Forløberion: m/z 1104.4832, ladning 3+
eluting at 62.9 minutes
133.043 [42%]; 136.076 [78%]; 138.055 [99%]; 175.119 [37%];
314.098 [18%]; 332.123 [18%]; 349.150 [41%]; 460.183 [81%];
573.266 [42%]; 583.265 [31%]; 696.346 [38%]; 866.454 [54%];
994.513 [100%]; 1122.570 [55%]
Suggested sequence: (pyro)-QGYQLAEDGHTC(cam)TDIDEC(cam)IQGAGILC(cam)TFR, 90%
Error: -1.6 ppm
Share of listed intensity explained: 84%
Precursor neutral mass: 3310.428 Da
Residues the ladder does not order: Q1-Y3, A6-I19, G21-A22, G23-I24, C26-F28
Peaks accounted for: 175.119 -> y1, 583.265 -> y4, 696.346 -> y5, 866.454 -> y7, 994.513 -> y9, 1122.570 -> y10, 332.123 -> b3, 460.183 -> b4, 573.266 -> b5, 349.150 -> int(GYQ), 133.043 -> C(cam) immonium, 136.076 -> Y immonium

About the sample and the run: Sample: Equus caballus. Sample conditions: material: synovial fluid; health: osteoarthritis; extract: ProteoMiner low-abundance protein enrichment, on-bead tryptic digest. Enzymatic digestion was performed using trypsin. Spectra from Q Exactive.